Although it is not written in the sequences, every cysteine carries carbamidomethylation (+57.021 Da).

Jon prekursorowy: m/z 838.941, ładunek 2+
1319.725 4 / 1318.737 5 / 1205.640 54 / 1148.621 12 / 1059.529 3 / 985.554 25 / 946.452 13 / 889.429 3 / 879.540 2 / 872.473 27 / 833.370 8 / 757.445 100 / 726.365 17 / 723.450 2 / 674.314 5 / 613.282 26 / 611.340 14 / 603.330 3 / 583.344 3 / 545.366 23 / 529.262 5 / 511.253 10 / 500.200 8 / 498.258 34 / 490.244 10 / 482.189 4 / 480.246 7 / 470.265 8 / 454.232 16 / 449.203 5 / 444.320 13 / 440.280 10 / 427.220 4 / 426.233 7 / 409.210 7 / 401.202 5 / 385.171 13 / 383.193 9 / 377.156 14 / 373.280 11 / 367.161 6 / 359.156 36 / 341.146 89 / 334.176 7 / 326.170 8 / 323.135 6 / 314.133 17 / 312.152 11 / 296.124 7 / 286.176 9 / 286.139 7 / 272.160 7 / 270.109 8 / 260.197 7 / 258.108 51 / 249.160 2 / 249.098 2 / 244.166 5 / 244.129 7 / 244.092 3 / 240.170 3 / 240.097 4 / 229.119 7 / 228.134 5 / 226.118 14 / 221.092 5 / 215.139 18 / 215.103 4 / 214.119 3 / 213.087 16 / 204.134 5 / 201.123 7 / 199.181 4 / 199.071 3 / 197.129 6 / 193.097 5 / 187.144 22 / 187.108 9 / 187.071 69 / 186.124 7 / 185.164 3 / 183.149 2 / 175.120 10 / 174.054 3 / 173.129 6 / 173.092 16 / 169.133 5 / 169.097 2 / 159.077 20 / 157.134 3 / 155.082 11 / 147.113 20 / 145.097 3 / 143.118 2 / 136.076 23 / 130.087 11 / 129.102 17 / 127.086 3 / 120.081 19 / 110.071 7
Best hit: DAATLGYIDPDTALIK, probability 99%
Modifications: none
Chemical formula: C75H121N17O26
Intensity explained: 74%
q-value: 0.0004
Precursor neutral mass: 1675.867 Da
Marked peaks:
| m/z | ion |
|---|---|
| 129.10 | y1-H2O |
| 130.09 | y1-NH3 |
| 136.08 | immonium Y |
| 145.10 | int(AT-CO) |
| 147.11 | y1 |
| 155.08 | int(AT-H2O) |
| 159.08 | a2 |
| 173.09 | int(AT) |
| 187.07 | b2 |
| 187.14 | int(TL-CO) |
| 193.10 | int(GY-CO) |
| 197.13 | int(TL-H2O) |
| 201.12 | int(ID-CO) |
| 213.09 | int(DP) |
| 215.14 | int(TL) |
| 221.09 | int(GY) |
| 226.12 | int(AAT-H2O) |
| 229.12 | int(ID) |
| 240.10 | b3-H2O |
| 244.13 | int(AAT) |
| 258.11 | b3 |
| 260.20 | y2 |
| 272.16 | int(TLG) |
| 286.18 | int(ATL) |
| 296.12 | int(PDT-H2O) |
| 314.13 | int(PDT) |
| 326.17 | int(IDP) |
| 334.18 | int(LGY) |
| 341.15 | b4-H2O |
| 359.16 | b4 |
| 373.28 | y3 |
| 385.17 | int(PDTA) |
| 401.20 | int(DTAL) |
| 444.32 | y4 |
| 449.20 | int(GYID) |
| 454.23 | b5-H2O |
| 498.26 | int(PDTAL) |
| 511.25 | b6-H2O |
| 529.26 | b6 |
| 545.37 | y5 |
| 603.33 | y11++ |
| 611.34 | int(PDTALI) |
| 674.31 | b7-H2O |
| 757.45 | y7 |
| 872.47 | y8 |
| 985.55 | y9 |
| 1148.62 | y10 |
| 1205.64 | y11 |
| 1318.74 | y12 |

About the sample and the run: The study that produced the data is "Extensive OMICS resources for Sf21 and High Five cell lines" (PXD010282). The study's record names Spodoptera frugiperda and Trichoplusia ni. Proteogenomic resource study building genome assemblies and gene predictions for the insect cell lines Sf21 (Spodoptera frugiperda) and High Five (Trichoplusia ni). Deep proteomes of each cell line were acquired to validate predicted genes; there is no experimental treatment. Conditions of this sample: strain: Sf21; material: cells; extract: tryptic peptides, high pH reversed-phase prefractionated; method: MaxQuant Andromeda peak list, HCD FTMS. Digest: trypsin. These are deconvoluted peaks, so an ion of higher charge, the precursor included, can appear at its 1+ m/z.